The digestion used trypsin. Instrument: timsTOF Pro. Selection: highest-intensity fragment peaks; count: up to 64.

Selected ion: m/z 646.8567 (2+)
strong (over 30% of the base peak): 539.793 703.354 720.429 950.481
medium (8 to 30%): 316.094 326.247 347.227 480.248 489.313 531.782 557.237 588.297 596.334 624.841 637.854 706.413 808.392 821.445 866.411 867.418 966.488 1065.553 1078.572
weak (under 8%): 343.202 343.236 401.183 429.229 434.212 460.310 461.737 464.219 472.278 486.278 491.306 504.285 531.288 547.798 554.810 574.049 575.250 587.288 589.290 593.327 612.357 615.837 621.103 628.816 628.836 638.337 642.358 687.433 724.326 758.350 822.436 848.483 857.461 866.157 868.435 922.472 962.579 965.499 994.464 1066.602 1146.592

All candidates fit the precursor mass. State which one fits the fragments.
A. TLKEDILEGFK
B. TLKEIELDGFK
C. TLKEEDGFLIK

The answer is A. Looking at matched b and y ions, we get 11 for A, 8 for B and 8 for C.

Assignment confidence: high, 99%
Peaks accounted for: 539.793 [y9^2+], 950.481 [y8], 821.445 [y7], 1078.572 [y9], 637.854 [p-H2O^2+], 596.334 [y10^2+], 480.248 [y4], 706.413 [y6], 472.278 [b4], 531.288 [y9-NH3^2+], 343.236 [b3], 593.327 [y5], 638.337 [p-NH3^2+], 1146.592 [b10]